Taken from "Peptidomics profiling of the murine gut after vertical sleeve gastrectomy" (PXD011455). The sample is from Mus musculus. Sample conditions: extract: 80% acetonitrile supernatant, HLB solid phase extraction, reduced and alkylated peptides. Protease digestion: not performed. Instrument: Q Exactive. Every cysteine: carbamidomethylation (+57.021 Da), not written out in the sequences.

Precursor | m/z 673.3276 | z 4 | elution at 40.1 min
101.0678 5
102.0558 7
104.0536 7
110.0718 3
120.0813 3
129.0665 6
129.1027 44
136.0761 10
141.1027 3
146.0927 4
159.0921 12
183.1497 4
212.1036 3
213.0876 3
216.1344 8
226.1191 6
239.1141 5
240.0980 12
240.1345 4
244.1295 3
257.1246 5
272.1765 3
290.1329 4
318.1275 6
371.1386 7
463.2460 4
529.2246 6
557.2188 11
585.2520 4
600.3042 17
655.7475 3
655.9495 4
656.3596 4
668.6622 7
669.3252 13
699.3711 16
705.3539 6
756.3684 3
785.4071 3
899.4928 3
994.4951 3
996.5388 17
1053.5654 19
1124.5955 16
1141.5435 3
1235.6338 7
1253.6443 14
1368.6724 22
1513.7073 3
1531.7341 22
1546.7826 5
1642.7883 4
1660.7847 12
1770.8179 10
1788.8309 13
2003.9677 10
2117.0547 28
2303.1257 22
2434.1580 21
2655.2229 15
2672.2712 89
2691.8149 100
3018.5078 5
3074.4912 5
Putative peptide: QQMWISKQEYDEAGPSIVHRKC (99%)
Modified residues: only the fixed ones
Formula: C116H180N34O36S2
Calculated monoisotopic mass: 2689.2741 Da
Precursor error: +2.7 ppm
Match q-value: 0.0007
Observed mass: 2689.281 Da
Identified fragments:
101.0678 5 n/a
102.0558 7 imm(E)
104.0536 7 imm(M)
110.0718 3 imm(H)
120.0813 3 n/a
129.0665 6 AG internal
129.1027 44 n/a
136.0761 10 imm(Y)
141.1027 3 n/a
146.0927 4 n/a
159.0921 12 imm(W)
183.1497 4 n/a
212.1036 3 n/a
213.0876 3 n/a
216.1344 8 SK internal
226.1191 6 AGP internal
239.1141 5 b2-H2O
240.0980 12 b2-NH3
240.1345 4 n/a
244.1295 3 n/a
257.1246 5 b2
272.1765 3 n/a
290.1329 4 MW-CO internal
318.1275 6 MW internal
371.1386 7 b3-NH3
463.2460 4 y3
529.2246 6 n/a
557.2188 11 b4-NH3
585.2520 4 n/a
600.3042 17 y4
655.7475 3 n/a
655.9495 4 n/a
656.3596 4 n/a
668.6622 7 y17 3+
669.3252 13 b5-H2O
699.3711 16 y5
705.3539 6 n/a
756.3684 3 n/a
785.4071 3 n/a
899.4928 3 y7
994.4951 3 n/a
996.5388 17 y8
1053.5654 19 y9
1124.5955 16 y10
1141.5435 3 b9-H2O
1235.6338 7 y11-H2O
1253.6443 14 y11
1368.6724 22 y12
1513.7073 3 y13-H2O
1531.7341 22 y13
1546.7826 5 n/a
1642.7883 4 y14-H2O
1660.7847 12 y14
1770.8179 10 y15-H2O
1788.8309 13 y15
2003.9677 10 y17
2117.0547 28 y18
2303.1257 22 y19
2434.1580 21 y20
2655.2229 15 n/a
2672.2712 89 n/a
2691.8149 100 n/a
3018.5078 5 n/a
3074.4912 5 n/a